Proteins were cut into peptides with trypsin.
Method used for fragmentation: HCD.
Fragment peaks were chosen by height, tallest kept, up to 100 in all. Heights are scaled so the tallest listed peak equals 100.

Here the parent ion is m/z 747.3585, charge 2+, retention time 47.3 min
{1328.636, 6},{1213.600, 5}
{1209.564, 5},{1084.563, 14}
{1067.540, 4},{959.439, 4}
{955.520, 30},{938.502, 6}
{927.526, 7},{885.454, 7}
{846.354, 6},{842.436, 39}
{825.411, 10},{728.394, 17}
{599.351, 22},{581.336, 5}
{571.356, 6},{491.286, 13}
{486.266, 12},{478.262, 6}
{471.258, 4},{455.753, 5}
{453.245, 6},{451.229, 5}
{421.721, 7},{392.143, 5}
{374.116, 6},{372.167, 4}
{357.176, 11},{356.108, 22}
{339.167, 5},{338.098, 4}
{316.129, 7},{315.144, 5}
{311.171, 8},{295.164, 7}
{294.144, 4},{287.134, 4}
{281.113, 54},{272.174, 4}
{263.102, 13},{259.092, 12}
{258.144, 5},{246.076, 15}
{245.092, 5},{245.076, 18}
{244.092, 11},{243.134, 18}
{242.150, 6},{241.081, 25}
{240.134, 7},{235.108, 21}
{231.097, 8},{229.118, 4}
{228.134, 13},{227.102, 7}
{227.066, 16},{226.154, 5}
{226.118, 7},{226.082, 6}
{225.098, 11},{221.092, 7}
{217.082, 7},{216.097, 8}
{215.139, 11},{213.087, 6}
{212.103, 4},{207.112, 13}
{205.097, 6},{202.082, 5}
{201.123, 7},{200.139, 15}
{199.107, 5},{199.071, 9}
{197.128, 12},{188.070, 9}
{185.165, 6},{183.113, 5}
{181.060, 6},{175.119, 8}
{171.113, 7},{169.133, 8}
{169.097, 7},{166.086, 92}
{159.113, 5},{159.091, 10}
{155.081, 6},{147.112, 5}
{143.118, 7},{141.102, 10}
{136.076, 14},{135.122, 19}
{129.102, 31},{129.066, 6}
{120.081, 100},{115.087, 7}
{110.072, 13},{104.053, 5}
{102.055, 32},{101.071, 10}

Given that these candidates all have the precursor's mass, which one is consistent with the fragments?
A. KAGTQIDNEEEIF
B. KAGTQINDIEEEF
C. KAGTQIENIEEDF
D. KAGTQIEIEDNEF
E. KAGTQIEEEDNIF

The answer is KAGTQIENIEEDF, option C. The counts of b and y ions that match are 5 for A, 6 for B, 13 for C, 6 for D and 6 for E.

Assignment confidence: almost certain, 99%
Labelled peaks:
imm. Q 101.07
imm. E 102.06
imm. F 120.08
internal AG 129.07
y1 166.09
b2-17 183.11
b2 200.14
internal IE-28 215.14
internal EN-28 216.10
internal ED-28 217.08
internal EN-18 226.08
internal ED-18 227.07
internal NI 228.13
internal EE-28 231.10
b3-17 240.13
internal EE-18 241.08
internal QI 242.15
internal IE 243.13
internal EN 244.09
internal ED 245.08
internal EE 259.09
y2-18 263.10
y2 281.11
internal GTQ 287.13
internal IEN-18 339.17
internal IEN 357.18
y3-18 392.14
b8(2+) 421.72
b9(2+) 478.26
b5 486.27
a6 571.36
b6-18 581.34
b6 599.35
b7 728.39
b8-17 825.41
b8 842.44
a9 927.53
b9-17 938.50
b9 955.52
b10-17 1067.54
b10 1084.56
b11 1213.60
b12 1328.64